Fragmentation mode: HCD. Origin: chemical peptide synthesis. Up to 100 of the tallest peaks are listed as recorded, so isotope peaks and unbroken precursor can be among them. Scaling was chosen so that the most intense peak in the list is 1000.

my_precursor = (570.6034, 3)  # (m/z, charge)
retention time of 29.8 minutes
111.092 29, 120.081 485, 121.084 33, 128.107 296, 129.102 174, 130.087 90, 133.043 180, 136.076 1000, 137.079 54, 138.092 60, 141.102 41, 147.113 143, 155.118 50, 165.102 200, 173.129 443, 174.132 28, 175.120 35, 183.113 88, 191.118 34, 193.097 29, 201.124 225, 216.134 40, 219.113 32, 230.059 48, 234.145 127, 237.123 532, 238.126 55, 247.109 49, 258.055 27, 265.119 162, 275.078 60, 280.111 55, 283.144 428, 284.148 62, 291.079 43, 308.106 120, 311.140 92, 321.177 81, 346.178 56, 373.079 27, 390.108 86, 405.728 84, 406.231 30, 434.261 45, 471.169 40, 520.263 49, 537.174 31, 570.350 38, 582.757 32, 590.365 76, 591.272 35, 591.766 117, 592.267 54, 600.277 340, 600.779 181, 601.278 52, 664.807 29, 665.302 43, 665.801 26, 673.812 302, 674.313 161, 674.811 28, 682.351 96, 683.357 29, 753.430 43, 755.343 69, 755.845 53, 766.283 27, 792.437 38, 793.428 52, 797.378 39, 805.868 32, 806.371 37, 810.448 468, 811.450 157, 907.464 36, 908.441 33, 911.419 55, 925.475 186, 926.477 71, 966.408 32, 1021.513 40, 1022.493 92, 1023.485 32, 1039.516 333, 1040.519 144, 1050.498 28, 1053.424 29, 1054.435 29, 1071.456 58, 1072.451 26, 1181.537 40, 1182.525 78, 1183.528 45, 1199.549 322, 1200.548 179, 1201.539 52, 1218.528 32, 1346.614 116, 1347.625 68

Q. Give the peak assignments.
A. 147.113 y1, 234.145 y2, 321.177 y3, 434.261 y4, 590.365 y5, 753.430 y6, 810.448 y7, 405.728 y7++, 925.475 y8, 1039.516 y9, 520.263 y9++, 1199.549 y10, 600.277 y10++, 1346.614 y11, 673.812 y11++, 755.343 y12++, 805.868 y13++, 201.124 b2, 129.102 y1-H2O, 130.087 y1-NH3, 216.134 y2-H2O, 792.437 y7-H2O, 793.428 y7-NH3, 907.464 y8-H2O, 908.441 y8-NH3, 1021.513 y9-H2O, 1022.493 y9-NH3, 1181.537 y10-H2O, 1182.525 y10-NH3, 591.272 y10-H2O++, 591.766 y10-NH3++, 664.807 y11-H2O++, 665.302 y11-NH3++, 183.113 b2-H2O, 346.178 b3-H2O, 173.129 a2, 237.123 int(TY-CO), 247.109 int(TY-H2O), 265.119 int(TY), 280.111 int(FC(+57.02)-CO), 283.144 int(YF-CO), 308.106 int(FC(+57.02)), 311.140 int(YF), 390.108 int(C(+57.02)ND), 471.169 int(YFC(+57.02)), 537.174 int(FC(+57.02)ND), 120.081 immonium F, 133.043 immonium C(cam), 136.076 immonium Y, 121.084 immonium F isotope, 137.079 immonium Y isotope, 174.132 a2 isotope, 238.126 int(TY-CO) isotope, 284.148 int(YF-CO) isotope, 406.231 y7++ isotope, 592.267 y10-NH3++ isotope, 600.779 y10++ isotope, 601.278 y10++ 2nd isotope, 665.801 y11-NH3++ isotope, 674.313 y11++ isotope, 674.811 y11++ 2nd isotope, 755.845 y12++ isotope, 806.371 y13++ isotope, 811.450 y7 isotope, 926.477 y8 isotope, 1040.519 y9 isotope, 1183.528 y10-NH3 isotope, 1200.548 y10 isotope, 1347.625 y11 isotope

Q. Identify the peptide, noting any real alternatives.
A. VTYFC(+57.02)NDGYRLSSK
Confidence: firm, 99%

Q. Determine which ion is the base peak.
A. m/z: 136.076 | Ion: immonium Y | Description: the immonium ion of tyrosine

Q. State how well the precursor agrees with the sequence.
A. The error is +0.3 ppm, given a calculated m/z of 570.6032.

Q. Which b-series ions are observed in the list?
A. b2.

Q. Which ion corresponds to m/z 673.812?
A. m/z 673.812 is assigned as y11++, that is, the last 11 residues (FCNDGYRLSSK), charge 2+.